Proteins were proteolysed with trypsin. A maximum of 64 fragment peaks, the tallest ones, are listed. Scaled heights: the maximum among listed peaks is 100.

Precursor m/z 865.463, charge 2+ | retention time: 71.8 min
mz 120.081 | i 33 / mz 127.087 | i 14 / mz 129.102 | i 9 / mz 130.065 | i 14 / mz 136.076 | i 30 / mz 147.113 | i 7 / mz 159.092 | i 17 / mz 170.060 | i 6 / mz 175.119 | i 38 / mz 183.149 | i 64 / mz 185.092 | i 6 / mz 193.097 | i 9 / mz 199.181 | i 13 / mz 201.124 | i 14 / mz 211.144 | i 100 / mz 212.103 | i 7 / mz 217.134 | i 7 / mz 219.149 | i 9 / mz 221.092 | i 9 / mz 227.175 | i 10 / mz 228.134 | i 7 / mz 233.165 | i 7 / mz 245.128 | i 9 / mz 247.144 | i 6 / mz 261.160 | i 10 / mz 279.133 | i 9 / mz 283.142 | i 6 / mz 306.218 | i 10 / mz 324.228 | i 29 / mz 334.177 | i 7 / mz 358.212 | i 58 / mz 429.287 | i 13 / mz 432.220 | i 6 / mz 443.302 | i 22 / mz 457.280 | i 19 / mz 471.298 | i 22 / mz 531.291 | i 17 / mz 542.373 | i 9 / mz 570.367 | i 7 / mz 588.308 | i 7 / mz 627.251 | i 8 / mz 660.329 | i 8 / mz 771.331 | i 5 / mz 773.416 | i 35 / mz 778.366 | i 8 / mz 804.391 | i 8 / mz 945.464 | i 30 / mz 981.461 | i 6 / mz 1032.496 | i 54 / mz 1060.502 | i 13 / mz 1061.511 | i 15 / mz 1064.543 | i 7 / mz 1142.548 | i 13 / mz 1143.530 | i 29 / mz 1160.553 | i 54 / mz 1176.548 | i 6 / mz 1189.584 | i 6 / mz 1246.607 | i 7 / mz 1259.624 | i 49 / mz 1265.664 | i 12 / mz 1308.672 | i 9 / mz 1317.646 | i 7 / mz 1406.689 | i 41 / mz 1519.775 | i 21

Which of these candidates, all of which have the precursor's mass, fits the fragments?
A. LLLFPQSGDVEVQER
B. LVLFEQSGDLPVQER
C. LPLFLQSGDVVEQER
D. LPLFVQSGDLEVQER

(D)
Tally of matched b and y ions: 5 for A, 3 for B, 9 for C and 15 for D.

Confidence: almost certain
Explained peaks: y1 175.12, y3 432.22, y4 531.29, y5 660.33, y6 773.42, y8 945.46, y9 1032.50, y10 1160.55, y11 1259.62, y12 1406.69, y13 1519.78, b2 211.14, b3 324.23, b4 471.30, b5 570.37, y10-H2O 1142.55, y10-NH3 1143.53, b3-H2O 306.22, a2 183.15, a4 443.30, a5 542.37, FV-CO internal 219.15, VQ internal 228.13, LF-CO internal 233.17, FV internal 247.14, LF internal 261.16, PLF internal 358.21, PLFV internal 457.28, imm F 120.08